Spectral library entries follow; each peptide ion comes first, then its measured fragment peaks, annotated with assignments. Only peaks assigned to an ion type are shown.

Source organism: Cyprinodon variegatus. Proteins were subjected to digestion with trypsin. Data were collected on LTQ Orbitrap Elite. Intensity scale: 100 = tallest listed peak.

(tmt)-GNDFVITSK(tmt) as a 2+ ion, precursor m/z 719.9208
<peaks>
| 516.26 | 100 | "b3"
| 230.17 | 88 | "intact tag"
| 663.33 | 51 | "b4"
| 762.40 | 49 | "b5"
| 1438.83 | 35 | "precursor"
| 734.41 | 28 | "a5"
| 564.36 | 24 | "y3"
| 875.48 | 23 | "b6"
| 677.44 | 22 | "y4"
| 376.28 | 22 | "y1"
| 463.31 | 14 | "y2"
| 923.57 | 11 | "y6"
| 635.33 | 11 | "a4"
| 287.19 | 10 | "b1"
| 401.24 | 7 | "b2"
| 776.51 | 6 | "y5"
| 373.24 | 6 | "a2"
| 377.15 | 5 | "int. NDF"
| 847.49 | 5 | "a6"
| 259.20 | 4 | "a1"
| 976.52 | 4 | "b7"
| 120.08 | 4 | "immonium F"
</peaks>
How sure: confident

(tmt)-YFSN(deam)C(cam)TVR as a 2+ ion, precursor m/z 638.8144
<peaks>
| 230.17 | 100 | "intact tag"
| 175.12 | 37 | "y1"
| 742.36 | 32 | "b4"
| 535.27 | 31 | "y4"
| 393.23 | 16 | "b1"
| 1276.63 | 15 | "precursor"
| 902.39 | 11 | "b5"
| 884.39 | 10 | "y7"
| 133.04 | 10 | "immonium C(cam)"
| 540.30 | 10 | "b2"
| 257.16 | 9 | "y2-NH3"
| 136.08 | 9 | "immonium Y"
| 120.08 | 9 | "immonium F"
| 365.24 | 8 | "a1"
| 874.40 | 8 | "a5"
| 627.33 | 8 | "b3"
| 158.09 | 8 | "y1-NH3"
| 274.19 | 7 | "y2"
| 737.32 | 6 | "y6"
| 375.24 | 5 | "y3"
| 1003.44 | 4 | "b6"
</peaks>
How sure: confident

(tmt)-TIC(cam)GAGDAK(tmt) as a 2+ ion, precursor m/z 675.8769
<peaks>
| 230.17 | 100 | "intact tag"
| 1350.75 | 48 | "precursor"
| 331.22 | 48 | "b1"
| 447.31 | 30 | "y2"
| 303.22 | 17 | "a1"
| 376.28 | 15 | "y1"
| 904.44 | 14 | "b7"
| 576.34 | 12 | "a3"
| 907.45 | 11 | "y7"
| 444.30 | 9 | "b2"
| 619.36 | 9 | "y4"
| 661.35 | 9 | "b4"
| 747.42 | 9 | "y6"
| 416.31 | 8 | "a2"
| 1020.53 | 5 | "y8"
| 975.47 | 4 | "b8"
| 604.33 | 3 | "b3"
| 690.40 | 3 | "y5"
</peaks>
How sure: confident

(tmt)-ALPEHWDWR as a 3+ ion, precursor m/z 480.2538
<peaks>
| 361.20 | 100 | "y2"
| 414.29 | 98 | "b2"
| 110.07 | 92 | "immonium H"
| 301.21 | 62 | "b1"
| 640.39 | 33 | "b4"
| 612.39 | 23 | "a4"
| 175.12 | 23 | "y1"
| 662.30 | 21 | "y4"
| 386.30 | 19 | "a2"
| 273.21 | 17 | "a1"
| 230.17 | 16 | "intact tag"
| 344.17 | 11 | "y2-NH3"
| 476.22 | 10 | "y3"
| 799.36 | 8 | "y5"
| 274.12 | 6 | "int. WD-CO"
| 296.15 | 5 | "int. HW-CO"
| 158.09 | 5 | "y1-NH3"
| 302.11 | 5 | "int. WD"
| 324.15 | 4 | "int. HW"
| 199.11 | 4 | "int. PE-CO"
| 511.34 | 4 | "b3"
| 439.17 | 4 | "int. HWD"
| 928.40 | 3 | "y6"
| 400.18 | 3 | "y5++"
| 227.10 | 3 | "int. PE"
| 267.11 | 3 | "int. EH"
| 112.09 | 2 | "immonium R-NH3"
| 249.10 | 2 | "int. EH-H2O"
| 459.20 | 2 | "y3-NH3"
| 645.27 | 2 | "y4-NH3"
| 665.27 | 2 | "int. PEHWD"
| 483.35 | 2 | "a3"
| 910.40 | 2 | "y6-H2O"
| 364.16 | 1 | "int. PEH"
</peaks>
How sure: confident

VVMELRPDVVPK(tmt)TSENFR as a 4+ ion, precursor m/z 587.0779
<peaks>
| 2147.15 | 100 | "y16"
| 171.15 | 88 | "a2"
| 1207.66 | 88 | "y8"
| 1617.88 | 63 | "y12"
| 230.17 | 37 | "intact tag"
| 2246.21 | 32 | "y17"
| 1887.06 | 31 | "y14"
| 261.09 | 27 | "int. ME"
| 199.14 | 23 | "b2"
| 175.12 | 23 | "y1"
| 2016.11 | 20 | "y15"
| 1405.80 | 20 | "y10"
| 940.49 | 19 | "b8"
| 213.09 | 19 | "int. PD"
| 312.16 | 17 | "int. PDV"
| 1306.73 | 15 | "y9"
| 436.23 | 12 | "y3"
| 233.10 | 12 | "int. ME-CO"
| 120.08 | 12 | "immonium F"
| 1756.95 | 10 | "y13-NH3"
| 530.28 | 10 | "int. MELR"
| 753.35 | 9 | "y6"
| 1190.64 | 9 | "y8-NH3"
| 104.05 | 9 | "immonium M"
| 482.27 | 8 | "int. LRPD"
| 112.09 | 7 | "immonium R-NH3"
| 1520.83 | 7 | "y11"
| 652.30 | 6 | "y5"
| 158.09 | 6 | "y1-NH3"
</peaks>
How sure: confident